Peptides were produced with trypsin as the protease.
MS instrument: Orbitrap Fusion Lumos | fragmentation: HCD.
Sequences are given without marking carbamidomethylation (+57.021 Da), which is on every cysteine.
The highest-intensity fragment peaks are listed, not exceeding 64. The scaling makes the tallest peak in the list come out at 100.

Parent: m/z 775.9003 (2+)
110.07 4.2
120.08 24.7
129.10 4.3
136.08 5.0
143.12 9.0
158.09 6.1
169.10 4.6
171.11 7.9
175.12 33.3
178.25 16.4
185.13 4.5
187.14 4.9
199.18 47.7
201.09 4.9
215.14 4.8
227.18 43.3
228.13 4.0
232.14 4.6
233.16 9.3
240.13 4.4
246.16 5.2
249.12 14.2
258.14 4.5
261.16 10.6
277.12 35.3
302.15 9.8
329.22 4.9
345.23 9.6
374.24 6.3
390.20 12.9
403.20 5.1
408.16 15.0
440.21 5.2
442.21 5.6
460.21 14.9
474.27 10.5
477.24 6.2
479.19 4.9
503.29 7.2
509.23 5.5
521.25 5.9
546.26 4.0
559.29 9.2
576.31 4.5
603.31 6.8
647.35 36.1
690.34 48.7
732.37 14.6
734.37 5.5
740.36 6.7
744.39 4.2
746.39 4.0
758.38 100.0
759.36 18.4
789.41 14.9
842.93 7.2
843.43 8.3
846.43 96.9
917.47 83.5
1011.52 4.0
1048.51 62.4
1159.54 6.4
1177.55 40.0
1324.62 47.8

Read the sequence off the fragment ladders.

The 2+ precursor at m/z 775.9003 corresponds to a neutral mass of 1549.786 Da.

y series from the C-terminal end, starting value H2O + H+ (19.018):
y1 175.12: +156.10 = R
y2 246.16: +71.04 = A
y3 345.23: +99.07 = V
y4 474.27: +129.04 = E
y5 603.31: +129.04 = E
y6 690.34: +87.03 = S
y7 789.41: +99.07 = V
y8 846.43: +57.02 = G
y9 917.47: +71.04 = A
y10 1048.51: +131.04 = M
y11 1177.55: +129.04 = E
y12 1324.62: +147.07 = F
MH+ minus the last y ion: 226.17 = tentatively L/I + L/I

Here is the b series, read from the N-terminus and starting from a proton (1.007):
b2 227.18: +226.17 = tentatively L/I + L/I
b3 374.24: +147.06 = F
b4 503.29: +129.05 = E

Together the steps give [226.17]FEMAGVSEEVAR, with each open stretch written as its mass.

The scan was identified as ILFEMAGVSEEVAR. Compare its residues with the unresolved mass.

226.17 = IL (calculated 226.168)
The peptide's calculated mass is 1549.781 Da.

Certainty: secure, 99%
Fragment ions: y1 175.12 | y2 246.16 | y3 345.23 | y4 474.27 | y5 603.31 | y6 690.34 | y7 789.41 | y8 846.43 | y9 917.47 | y10 1048.51 | y11 1177.55 | y12 1324.62 | b2 227.18 | b3 374.24 | b4 503.29 | y1-NH3 158.09 | y11-H2O 1159.54 | a2 199.18 | int(VA-CO) 143.12 | int(VA) 171.11 | int(AGV) 228.13 | int(LF-CO) 233.16 | int(FE-CO) 249.12 | int(LF) 261.16 | int(FE) 277.12 | int(LFE) 390.20 | int(FEM) 408.16 | int(FEMA) 479.19 | int(LFEM) 521.25 | Imm-F 120.08